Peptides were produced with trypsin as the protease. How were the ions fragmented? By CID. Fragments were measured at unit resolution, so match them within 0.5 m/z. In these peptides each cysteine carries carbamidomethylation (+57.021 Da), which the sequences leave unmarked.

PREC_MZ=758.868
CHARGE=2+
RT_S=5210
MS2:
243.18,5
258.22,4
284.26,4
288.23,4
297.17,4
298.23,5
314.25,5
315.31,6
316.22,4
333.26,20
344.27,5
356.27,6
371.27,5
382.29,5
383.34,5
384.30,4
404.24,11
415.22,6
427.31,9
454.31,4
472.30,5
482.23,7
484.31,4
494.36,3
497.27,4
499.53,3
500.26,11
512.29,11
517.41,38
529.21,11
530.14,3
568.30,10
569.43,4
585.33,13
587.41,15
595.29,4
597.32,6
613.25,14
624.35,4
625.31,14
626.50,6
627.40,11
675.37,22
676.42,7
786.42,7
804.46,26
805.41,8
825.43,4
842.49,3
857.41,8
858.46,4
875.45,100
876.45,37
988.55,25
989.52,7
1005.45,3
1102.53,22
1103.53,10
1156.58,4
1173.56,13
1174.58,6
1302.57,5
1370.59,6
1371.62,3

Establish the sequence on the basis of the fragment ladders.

The precursor appears at m/z 758.868 with charge 2+; its neutral mass is 1515.721 Da.

y ladder, read from the C-terminal end, beginning with water plus a proton (19.018):
y2 284.26: +265.24 = maybe H + K/Q; order not shown
y3 383.34: +99.08 = V
y4 512.29: +128.95 = E
y5 675.37: +163.08 = Y
y6 804.46: +129.09 = E
y7 875.45: +70.99 = A
y8 988.55: +113.10 = L/I
y9 1102.53: +113.98 = N
y10 1173.56: +71.03 = A
y11 1302.57: +129.01 = E
Intact peptide (MH+) less the final y ion: 214.16 = maybe D + V, or L/I + T; order not shown

The b series goes from the N-terminus, and its starting value is a proton (1.007):
b 344.27: +343.26 = a stretch of undetermined residues
b 415.22: +70.95 = A
b 529.21: +113.99 = N
b 842.49: +313.28 = a stretch of undetermined residues
b 1005.45: +162.96 = Y
b 1370.59: +365.14 = a stretch of undetermined residues
Interval from the last b ion to the full peptide (MH+ less H2O): 128.13 = K/Q

From b 1370.59, y 284.26 and the neutral mass: 137.11 = H

So far the sequence reads [214.16]EANLAEYEVH(K/Q), with masses in place of the unread parts. Any L could be I.

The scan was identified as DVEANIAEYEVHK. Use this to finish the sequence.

- DV: calculated 214.095, observed 214.16
Peptide mass: 1515.721 Da (calculated).

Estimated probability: 0.99
Peak annotations: 284.26 is y2 +HK, 383.34 is y3 +V, 512.29 is y4 +E, 675.37 is y5 +Y, 804.46 is y6 +E, 875.45 is y7 +A, 988.55 is y8 +I, 1102.53 is y9 +N, 1173.56 is y10 +A, 587.41 is y10(2+), 1302.57 is y11 +E, 344.27 is b3 +DVE, 415.22 is b4 +A, 529.21 is b5 +N, 842.49 is b8 +IAE, 1005.45 is b9 +Y, 1370.59 is b12 +EVH, 494.36 is y4-H2O, 786.42 is y6-H2O, 857.41 is y7-H2O, 1156.58 is y10-NH3, 624.35 is b6-H2O, 625.31 is b6-NH3, 825.43 is b8-NH3, 530.14 is b5 M+1, 626.50 is b6-NH3 M+1, 676.42 is y5 M+1, 805.41 is y6 M+1, 876.45 is y7 M+1, 989.52 is y8 M+1, 1103.53 is y9 M+1, 1174.58 is y10 M+1, 1371.62 is b12 M+1